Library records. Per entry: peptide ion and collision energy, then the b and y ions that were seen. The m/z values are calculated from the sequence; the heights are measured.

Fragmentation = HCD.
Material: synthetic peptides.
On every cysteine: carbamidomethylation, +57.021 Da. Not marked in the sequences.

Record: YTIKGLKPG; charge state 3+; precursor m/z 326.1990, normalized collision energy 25
407.263	100 <y(8)^2>
599.388	68 <y(6)>
300.197	55 <y(6)^2>
471.293	47 <y(5)>
173.092	46 <y(2)>
356.739	29 <y(7)^2>
301.187	15 <y(3)>
265.118	7 <b(2)>
414.271	3 <y(4)>
207.639	2 <y(4)^2>
712.472	1 <y(7)>

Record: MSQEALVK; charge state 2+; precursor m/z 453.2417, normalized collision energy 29
774.436	100 <y(7)>
687.404	32 <y(6)>
559.345	24 <y(5)>
147.113	19 <y(1)>
219.080	16 <b(2)>
430.302	14 <y(4)>
246.181	13 <y(2)>
359.265	9 <y(3)>
387.721	3 <y(7)^2>
344.205	2 <y(6)^2>
547.218	2 <b(5)>

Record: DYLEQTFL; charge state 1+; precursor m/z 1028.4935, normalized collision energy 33
279.098	100 <b(2)>
392.182	44 <b(3)>
521.224	34 <b(4)>
279.170	23 <y(2)>
750.330	11 <b(6)>
649.283	7 <b(5)>
508.277	6 <y(4)>
380.218	5 <y(3)>
897.399	3 <b(7)>
132.102	2 <y(1)>

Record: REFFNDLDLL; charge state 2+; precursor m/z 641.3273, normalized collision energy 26
1037.469	100 <b(8)>
809.358	22 <b(6)>
1150.553	17 <b(9)>
245.186	15 <y(2)>
922.442	12 <b(7)>
519.238	9 <b(8)^2>
132.102	6 <y(1)>
580.288	6 <b(4)>
405.182	5 <b(6)^2>
694.331	5 <b(5)>
461.725	4 <b(7)^2>
433.219	3 <b(3)>
575.780	2 <b(9)^2>
360.213	1 <y(3)>

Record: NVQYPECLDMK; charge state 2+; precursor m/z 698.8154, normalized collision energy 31
892.390	100 <y(7)>
1055.454	42 <y(8)>
342.177	37 <b(3)>
214.119	27 <b(2)>
446.699	16 <y(7)^2>
278.153	14 <y(2)>
666.295	12 <y(5)>
1183.512	12 <y(9)>
393.180	8 <y(3)>
795.338	7 <y(6)>
505.241	6 <b(4)>
147.113	5 <y(1)>
506.264	4 <y(4)>
528.230	2 <y(8)^2>

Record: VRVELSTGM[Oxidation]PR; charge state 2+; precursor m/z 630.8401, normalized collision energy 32
989.508	100 <b(9)>
484.288	98 <b(4)>
1005.503	98 <y(9)>
256.177	77 <b(2)>
664.308	74 <y(6)>
777.392	74 <y(7)>
272.172	72 <y(2)>
175.119	63 <y(1)>
906.435	53 <y(8)>
597.372	33 <b(5)>
581.306	30 <y(10)^2>
684.404	21 <b(6)>
355.245	19 <b(3)>
476.229	16 <y(4)>
421.740	14 <b(8)^2>
785.452	12 <b(7)>

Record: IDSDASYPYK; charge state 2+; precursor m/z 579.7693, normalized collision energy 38
407.229	100 <y(3)>
310.176	24 <y(2)>
147.113	23 <y(1)>
229.118	22 <b(2)>
570.292	16 <y(4)>
1045.447	11 <y(9)>
728.361	9 <y(6)>
930.420	8 <y(8)>
657.324	7 <y(5)>
843.388	5 <y(7)>
316.150	2 <b(3)>

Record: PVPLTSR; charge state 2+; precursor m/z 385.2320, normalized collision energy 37
573.336	100 <y(5)>
476.283	37 <y(4)>
363.199	33 <y(3)>
175.119	22 <y(1)>
197.128	15 <b(2)>
287.171	10 <y(5)^2>
262.151	5 <y(2)>
672.404	4 <y(6)>
294.181	2 <b(3)>

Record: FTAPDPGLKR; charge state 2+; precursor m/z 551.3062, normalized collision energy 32
570.372	100 <y(5)>
782.452	40 <y(7)>
391.730	31 <y(7)^2>
853.489	19 <y(8)>
427.248	18 <y(8)^2>
285.690	16 <y(5)^2>
175.119	10 <y(1)>
249.123	9 <b(2)>
685.399	6 <y(6)>
954.537	5 <y(9)>
343.203	3 <y(6)^2>
477.772	3 <y(9)^2>
320.160	1 <b(3)>
532.240	1 <b(5)>

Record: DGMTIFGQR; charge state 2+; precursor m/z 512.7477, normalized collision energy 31
507.267	100 <y(4)>
721.399	80 <y(6)>
620.352	52 <y(5)>
360.199	29 <y(3)>
304.096	14 <b(3)>
405.144	14 <b(4)>
175.119	9 <y(1)>
173.056	5 <b(2)>
852.440	4 <y(7)>
303.178	3 <y(2)>
361.203	2 <y(6)^2>

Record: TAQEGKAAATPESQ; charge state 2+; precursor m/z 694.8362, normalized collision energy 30
460.204	100 <y(4)>
234.108	63 <y(2)>
929.469	46 <b(10)>
147.076	28 <y(1)>
757.384	19 <b(8)>
828.421	17 <b(9)>
561.251	16 <y(5)>
1155.564	13 <b(12)>
173.092	10 <b(2)>
301.151	10 <b(3)>
686.347	10 <b(7)>
1088.522	9 <y(11)>
959.479	7 <y(10)>
430.193	6 <b(4)>
1242.596	6 <b(13)>